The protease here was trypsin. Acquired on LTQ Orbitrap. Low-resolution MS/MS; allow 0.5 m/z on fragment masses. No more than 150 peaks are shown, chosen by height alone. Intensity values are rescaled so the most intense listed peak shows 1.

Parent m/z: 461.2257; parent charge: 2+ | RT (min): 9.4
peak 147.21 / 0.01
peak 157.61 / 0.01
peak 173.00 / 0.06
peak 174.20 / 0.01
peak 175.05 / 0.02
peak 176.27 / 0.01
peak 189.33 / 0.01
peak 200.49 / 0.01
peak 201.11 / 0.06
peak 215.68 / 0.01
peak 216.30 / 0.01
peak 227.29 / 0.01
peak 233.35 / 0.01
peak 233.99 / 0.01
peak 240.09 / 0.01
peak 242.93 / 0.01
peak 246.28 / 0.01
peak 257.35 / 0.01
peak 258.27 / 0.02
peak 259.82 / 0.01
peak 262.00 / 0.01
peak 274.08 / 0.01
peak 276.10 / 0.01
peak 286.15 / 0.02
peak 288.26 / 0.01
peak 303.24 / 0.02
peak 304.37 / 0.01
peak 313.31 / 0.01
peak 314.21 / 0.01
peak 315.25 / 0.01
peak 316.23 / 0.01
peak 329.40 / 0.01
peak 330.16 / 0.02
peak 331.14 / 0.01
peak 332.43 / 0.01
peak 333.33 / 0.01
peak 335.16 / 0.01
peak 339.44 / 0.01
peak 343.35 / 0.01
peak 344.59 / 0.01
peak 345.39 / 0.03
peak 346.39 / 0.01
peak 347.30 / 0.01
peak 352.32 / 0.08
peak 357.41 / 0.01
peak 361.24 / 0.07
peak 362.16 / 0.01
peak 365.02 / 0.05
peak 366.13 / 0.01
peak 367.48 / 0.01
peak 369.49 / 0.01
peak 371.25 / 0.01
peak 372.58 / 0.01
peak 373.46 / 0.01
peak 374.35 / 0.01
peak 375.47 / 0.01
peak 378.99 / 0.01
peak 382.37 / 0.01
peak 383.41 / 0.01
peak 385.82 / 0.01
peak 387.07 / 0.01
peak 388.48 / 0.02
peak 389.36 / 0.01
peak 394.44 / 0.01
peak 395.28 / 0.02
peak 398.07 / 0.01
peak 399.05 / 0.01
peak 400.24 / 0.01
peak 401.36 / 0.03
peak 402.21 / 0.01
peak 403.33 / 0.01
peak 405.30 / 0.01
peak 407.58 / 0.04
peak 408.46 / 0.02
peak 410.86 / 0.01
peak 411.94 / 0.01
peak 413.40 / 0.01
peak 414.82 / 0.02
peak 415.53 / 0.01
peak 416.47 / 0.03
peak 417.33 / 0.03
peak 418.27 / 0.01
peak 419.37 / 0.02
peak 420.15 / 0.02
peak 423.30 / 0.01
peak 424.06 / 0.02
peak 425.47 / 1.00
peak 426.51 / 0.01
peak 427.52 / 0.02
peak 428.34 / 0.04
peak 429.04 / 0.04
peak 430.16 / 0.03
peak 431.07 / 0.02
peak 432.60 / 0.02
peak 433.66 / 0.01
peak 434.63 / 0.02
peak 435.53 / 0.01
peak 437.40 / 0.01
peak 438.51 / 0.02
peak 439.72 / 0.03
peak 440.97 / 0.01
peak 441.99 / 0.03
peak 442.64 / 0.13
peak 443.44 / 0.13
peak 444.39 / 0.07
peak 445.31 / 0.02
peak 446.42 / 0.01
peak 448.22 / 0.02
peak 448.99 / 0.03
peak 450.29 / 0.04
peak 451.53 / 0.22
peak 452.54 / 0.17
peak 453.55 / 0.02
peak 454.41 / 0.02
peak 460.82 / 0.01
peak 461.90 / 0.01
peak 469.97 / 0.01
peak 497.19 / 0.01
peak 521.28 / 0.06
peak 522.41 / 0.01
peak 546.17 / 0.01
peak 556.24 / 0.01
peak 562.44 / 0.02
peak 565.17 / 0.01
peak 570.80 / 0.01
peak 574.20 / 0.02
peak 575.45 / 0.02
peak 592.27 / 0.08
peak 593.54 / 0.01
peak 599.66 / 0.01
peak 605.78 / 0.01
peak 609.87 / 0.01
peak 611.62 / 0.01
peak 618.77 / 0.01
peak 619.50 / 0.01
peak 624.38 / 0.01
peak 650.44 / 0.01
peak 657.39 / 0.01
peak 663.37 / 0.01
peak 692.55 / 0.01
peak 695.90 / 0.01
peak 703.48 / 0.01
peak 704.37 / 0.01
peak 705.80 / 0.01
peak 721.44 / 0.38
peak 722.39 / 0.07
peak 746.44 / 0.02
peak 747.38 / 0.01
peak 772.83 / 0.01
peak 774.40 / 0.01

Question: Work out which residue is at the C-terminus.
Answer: Residue: arginine (R).

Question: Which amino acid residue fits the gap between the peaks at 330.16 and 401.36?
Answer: That is a gap of 71.20, so it matches alanine (A) (residue mass 71.04).

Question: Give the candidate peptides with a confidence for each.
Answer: TVEAAM[Oxidation]QR
ID confidence: 0.99

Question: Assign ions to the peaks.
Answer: 175.05 [y1] | 450.29 [y3] | 521.28 [y4] | 592.27 [y5] | 721.44 [y6] | 361.24 [y6(2+)] | 201.11 [b2] | 330.16 [b3] | 401.36 [b4] | 402.21 [b4 M+1] | 522.41 [y4 M+1] | 722.39 [y6 M+1]

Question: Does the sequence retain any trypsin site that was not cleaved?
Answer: Missed cleavages: none.

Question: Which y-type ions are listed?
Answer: y1, y3, y4, y5 and y6.

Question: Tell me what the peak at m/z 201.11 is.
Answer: The identity of the m/z 201.11 peak is b2: the first 2 residues (TV), charge 1+.